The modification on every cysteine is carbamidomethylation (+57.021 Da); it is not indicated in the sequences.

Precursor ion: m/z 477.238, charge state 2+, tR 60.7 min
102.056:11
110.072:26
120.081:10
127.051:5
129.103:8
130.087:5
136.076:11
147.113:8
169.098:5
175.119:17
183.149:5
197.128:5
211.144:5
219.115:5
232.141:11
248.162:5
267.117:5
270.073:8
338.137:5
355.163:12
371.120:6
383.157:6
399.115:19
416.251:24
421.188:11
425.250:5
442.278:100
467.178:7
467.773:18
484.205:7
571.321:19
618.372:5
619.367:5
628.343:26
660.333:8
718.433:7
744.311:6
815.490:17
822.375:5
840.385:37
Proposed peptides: {"LDN(-nh3)GEPLGR": "75%", "something unlisted": "25%"}
Measured neutral mass: 952.461 Da
Ion assignments: [(175.12, "y1"), (232.14, "y2"), (442.28, "y4"), (571.32, "y5"), (628.34, "y6"), (840.39, "y8"), (383.16, "b4"), (425.25, "y4-NH3"), (822.38, "y8-H2O"), (355.16, "a4"), (183.15, "int. PL-CO"), (211.14, "int. PL"), (270.07, "int. DN(-nh3)G"), (399.12, "int. DN(-nh3)GE"), (102.06, "imm. E")]

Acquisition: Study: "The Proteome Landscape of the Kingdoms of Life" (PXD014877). Proteolysis was carried out with trypsin. Mass spectrometer Q Exactive, fragmentation HCD.